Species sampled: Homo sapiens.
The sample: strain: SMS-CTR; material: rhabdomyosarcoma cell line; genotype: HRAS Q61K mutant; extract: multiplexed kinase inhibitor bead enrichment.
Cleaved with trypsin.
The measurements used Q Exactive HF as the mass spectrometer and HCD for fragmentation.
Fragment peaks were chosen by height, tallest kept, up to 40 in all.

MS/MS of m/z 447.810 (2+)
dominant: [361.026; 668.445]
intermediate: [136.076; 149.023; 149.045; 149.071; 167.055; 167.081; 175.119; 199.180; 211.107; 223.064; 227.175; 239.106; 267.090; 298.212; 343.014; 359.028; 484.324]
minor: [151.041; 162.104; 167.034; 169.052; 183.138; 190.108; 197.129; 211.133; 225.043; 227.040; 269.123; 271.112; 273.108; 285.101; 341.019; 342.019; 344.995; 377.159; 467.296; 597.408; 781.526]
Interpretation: LLALPVLR [very strong]
Modified residues: none; Theoretical neutral mass: 893.6062 Da; Backbone bonds with an ion: 5 of 7; Taxon: Homo sapiens; Measured neutral mass: 893.605 Da; Stretches of unproven order: P5-L7
Peak assignments: 175.119 -> y1, 199.180 -> a2, 227.175 -> b2, 298.212 -> b3, 467.296 -> y4-17, 484.324 -> y4, 597.408 -> y5, 668.445 -> y6, 781.526 -> y7